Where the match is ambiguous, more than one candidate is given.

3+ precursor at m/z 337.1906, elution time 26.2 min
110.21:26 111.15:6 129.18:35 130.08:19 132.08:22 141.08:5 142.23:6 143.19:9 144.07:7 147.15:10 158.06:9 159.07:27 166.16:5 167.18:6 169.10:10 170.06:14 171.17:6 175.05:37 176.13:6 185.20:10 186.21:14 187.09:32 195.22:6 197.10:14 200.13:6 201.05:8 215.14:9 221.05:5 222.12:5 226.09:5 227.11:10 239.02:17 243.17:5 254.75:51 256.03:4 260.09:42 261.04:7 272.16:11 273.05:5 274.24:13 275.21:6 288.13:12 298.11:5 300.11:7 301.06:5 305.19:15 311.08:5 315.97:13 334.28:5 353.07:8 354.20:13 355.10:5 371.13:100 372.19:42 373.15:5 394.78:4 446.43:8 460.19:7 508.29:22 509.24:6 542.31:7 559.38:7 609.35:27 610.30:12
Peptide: TWITHPVR [high]
Modifications: none; Molecular formula: C47H72N14O11; Mass error: -0.5 ppm; Intensity explained: 48%; Residues the ladder does not order: T1-W2
Fragment assignments:
110.21 26 Imm-H
111.15 6 ?
129.18 35 ?
130.08 19 ?
132.08 22 ?
141.08 5 ?
142.23 6 ?
143.19 9 ?
144.07 7 ?
147.15 10 ?
158.06 9 y_1-17
159.07 27 Imm-W
166.16 5 ?
167.18 6 ?
169.10 10 ?
170.06 14 ?
171.17 6 ?
175.05 37 y_1
176.13 6 ?
185.20 10 ?
186.21 14 y_3^2+
187.09 32 ?
195.22 6 ?
197.10 14 ?
200.13 6 ?
201.05 8 ?
215.14 9 ?
221.05 5 ?
222.12 5 ?
226.09 5 ?
227.11 10 ?
239.02 17 ?
243.17 5 ?
254.75 51 y_4^2+
256.03 4 ?
260.09 42 a_2
261.04 7 ?
272.16 11 ?
273.05 5 ?
274.24 13 y_2
275.21 6 ?
288.13 12 b_2
298.11 5 ?
300.11 7 ?
301.06 5 ?
305.19 15 y_5^2+
311.08 5 ?
315.97 13 ?
334.28 5 ?
353.07 8 ?
354.20 13 y_3-17
355.10 5 ?
371.13 100 y_3
372.19 42 ?
373.15 5 ?
394.78 4 ?
446.43 8 ?
460.19 7 ?
508.29 22 y_4
509.24 6 y_4 M+1
542.31 7 ?
559.38 7 ?
609.35 27 y_5
610.30 12 y_5 M+1

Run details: The origin of the sample is Methylorubrum extorquens PA1. Sample details: strain: PA1; material: bacterial cells. The proteins were cleaved with trypsin. Instrument: Orbitrap Fusion; fragmentation: HCD. Fragment tolerance: 0.5 m/z.